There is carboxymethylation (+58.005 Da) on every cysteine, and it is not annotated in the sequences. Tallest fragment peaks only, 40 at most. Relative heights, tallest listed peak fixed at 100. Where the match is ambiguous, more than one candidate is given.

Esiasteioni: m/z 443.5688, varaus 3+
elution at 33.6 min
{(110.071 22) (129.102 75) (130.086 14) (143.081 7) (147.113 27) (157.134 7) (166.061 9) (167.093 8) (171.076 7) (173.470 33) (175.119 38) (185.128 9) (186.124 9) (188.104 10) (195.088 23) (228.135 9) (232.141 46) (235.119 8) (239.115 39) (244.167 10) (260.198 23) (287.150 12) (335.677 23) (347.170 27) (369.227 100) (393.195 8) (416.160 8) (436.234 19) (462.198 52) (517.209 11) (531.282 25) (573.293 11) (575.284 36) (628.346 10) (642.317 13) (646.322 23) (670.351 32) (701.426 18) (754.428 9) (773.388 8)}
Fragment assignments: 175.12: y1 +R; 232.14: y2 +G; 347.17: y3 +D; 462.20: y4 +D; 575.28: y5 +L; 646.32: y6 +A; 129.10: b2(2+) +KK; 754.43: b9
Possible peptides:
#1 KKGPGAGSALDDGR	0.99
Theoretical neutral mass: 1327.6844 Da
Mass error: +0.1 ppm
Explained intensity: 35%
Bond coverage: 7 of 13
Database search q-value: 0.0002

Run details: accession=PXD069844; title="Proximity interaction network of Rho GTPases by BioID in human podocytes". Source species: Homo sapiens. Sample conditions: material: immortalized podocytes, streptavidin pulldown; treatment: BioID bait Rac1; genotype: wild type. Digestion: trypsin. Mass spectrometer: Orbitrap Fusion.